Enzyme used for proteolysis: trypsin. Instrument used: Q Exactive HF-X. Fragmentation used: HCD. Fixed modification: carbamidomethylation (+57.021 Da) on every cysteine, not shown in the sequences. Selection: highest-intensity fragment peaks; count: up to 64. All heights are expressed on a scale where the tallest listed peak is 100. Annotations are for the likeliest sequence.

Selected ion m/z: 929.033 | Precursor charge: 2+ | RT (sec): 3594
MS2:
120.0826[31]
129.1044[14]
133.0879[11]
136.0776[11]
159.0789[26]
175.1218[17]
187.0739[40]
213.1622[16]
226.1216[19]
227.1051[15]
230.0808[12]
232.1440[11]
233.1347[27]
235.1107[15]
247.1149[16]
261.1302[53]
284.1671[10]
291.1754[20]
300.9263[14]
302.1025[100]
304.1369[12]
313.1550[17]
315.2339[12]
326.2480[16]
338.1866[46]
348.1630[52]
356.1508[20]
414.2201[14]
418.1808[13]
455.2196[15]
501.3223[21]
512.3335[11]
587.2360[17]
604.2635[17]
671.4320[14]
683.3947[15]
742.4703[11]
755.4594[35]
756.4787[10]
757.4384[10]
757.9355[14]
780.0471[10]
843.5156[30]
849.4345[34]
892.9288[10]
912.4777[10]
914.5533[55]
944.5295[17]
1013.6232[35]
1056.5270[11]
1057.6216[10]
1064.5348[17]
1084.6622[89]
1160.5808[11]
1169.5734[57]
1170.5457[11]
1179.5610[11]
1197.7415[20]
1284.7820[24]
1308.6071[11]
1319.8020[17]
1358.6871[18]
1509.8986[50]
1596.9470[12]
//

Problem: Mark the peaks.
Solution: 1084.6622 = y12 | 914.5533 = y10 | 261.1302 = b2 | 348.1630 = b3 | 1509.8986 = y16 | 1013.6232 = y11 | 755.4594 = y16++ | 843.5156 = y9 | 233.1347 = a2 | 1284.7820 = y14 | 501.3223 = y5 | 1197.7415 = y13 | 175.1218 = y1 | 313.1550 = internal-SPQ | 671.4320 = y7 | 742.4703 = y8 | 232.1440 = y2 | 284.1671 = b3-CH4SO

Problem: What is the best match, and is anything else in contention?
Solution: M(ox)ISPQSIAVATAAVGLVGR
Chance of being right: 0.99

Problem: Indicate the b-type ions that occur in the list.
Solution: b2 and b3.